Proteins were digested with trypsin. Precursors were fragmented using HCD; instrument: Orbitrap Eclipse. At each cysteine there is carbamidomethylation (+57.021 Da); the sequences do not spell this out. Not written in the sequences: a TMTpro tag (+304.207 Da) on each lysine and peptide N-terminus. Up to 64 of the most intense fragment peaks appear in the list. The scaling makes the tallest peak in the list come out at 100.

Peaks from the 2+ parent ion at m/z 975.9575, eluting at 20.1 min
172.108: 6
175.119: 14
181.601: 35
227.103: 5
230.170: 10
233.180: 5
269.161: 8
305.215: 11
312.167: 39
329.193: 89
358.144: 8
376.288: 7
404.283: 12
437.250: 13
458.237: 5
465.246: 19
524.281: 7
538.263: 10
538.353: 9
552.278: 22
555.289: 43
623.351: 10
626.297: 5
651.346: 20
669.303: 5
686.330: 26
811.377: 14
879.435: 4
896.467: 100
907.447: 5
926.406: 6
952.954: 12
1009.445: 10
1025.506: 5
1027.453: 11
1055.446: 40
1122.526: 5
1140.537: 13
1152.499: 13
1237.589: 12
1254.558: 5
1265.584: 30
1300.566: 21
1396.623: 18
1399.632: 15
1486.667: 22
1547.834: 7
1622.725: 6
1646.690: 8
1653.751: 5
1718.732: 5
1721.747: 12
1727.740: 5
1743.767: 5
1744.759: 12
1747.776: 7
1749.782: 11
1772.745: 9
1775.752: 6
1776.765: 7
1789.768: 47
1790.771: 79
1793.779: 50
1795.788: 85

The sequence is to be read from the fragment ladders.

A precursor at m/z 975.9575 with charge 2+ means a neutral mass of 1949.900 Da.

y series, C-terminal end first, starting from the mass of water plus a proton (19.018):
y1 175.119: +156.101 = R
y3 329.193: +154.074 = a gap that could be G + P
y4 458.237: +129.044 = E
y5 555.289: +97.052 = P
y6 686.330: +131.041 = M
y8 896.467: +210.137 = a gap that could be L/I + P
y9 1025.506: +129.039 = E
y10 1140.537: +115.031 = possibly D
y11 1300.566: +160.029 = C(+57.02)
y12 1399.632: +99.066 = V
y13 1486.667: +87.035 = S
Mass difference, last y ion to MH+: 464.24 = C(+57.02) with the terminal +304.21

b series, N-terminal end first, starting from the mass of a proton (1.007):
b1 465.246: +464.239 = C(+57.02) with the terminal +304.21
b2 552.278: +87.032 = S
b3 651.346: +99.068 = V
b4 811.377: +160.031 = C(+57.02)
b5 926.406: +115.029 = possibly D
b6 1055.446: +129.040 = E
b7 1152.499: +97.053 = P
b8 1265.584: +113.085 = L/I
b9 1396.623: +131.039 = M
b11 1622.725: +226.102 = a gap that could be E + P
Step from the last b ion to MH+ less water: 310.17 = a stretch of undetermined residues

Putting the steps together: CSVC(115.029 Da)EPLMPE(154.074 Da)R. This is not a full sequence. Any L could be I.

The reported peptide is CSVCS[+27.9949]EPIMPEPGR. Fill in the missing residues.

115.029: S[+27.9949], 115.027 by calculation
154.074: PG, 154.074 by calculation
The peptide's calculated mass is 1949.897 Da.

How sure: highly likely, 90%
Matched peaks: {"y1": 175.119, "internal EP": 227.103, "intact tag": 305.215, "y3-NH3": 312.167, "y3": 329.193, "internal MPE": 358.144, "a1": 437.250, "y4": 458.237, "b1": 465.246, "a2": 524.281, "y5-NH3": 538.263, "b2": 552.278, "y5": 555.289, "a3": 623.351, "b3": 651.346, "y6-NH3": 669.303, "y6": 686.330, "b4": 811.377, "y8-NH3": 879.435, "y8": 896.467, "b5": 926.406, "y9": 1025.506, "a6": 1027.453, "b6": 1055.446, "y10-H2O": 1122.526, "y10": 1140.537, "b7": 1152.499, "a8": 1237.589, "b8": 1265.584, "y11": 1300.566, "b9": 1396.623, "y12": 1399.632, "y13": 1486.667, "b11": 1622.725}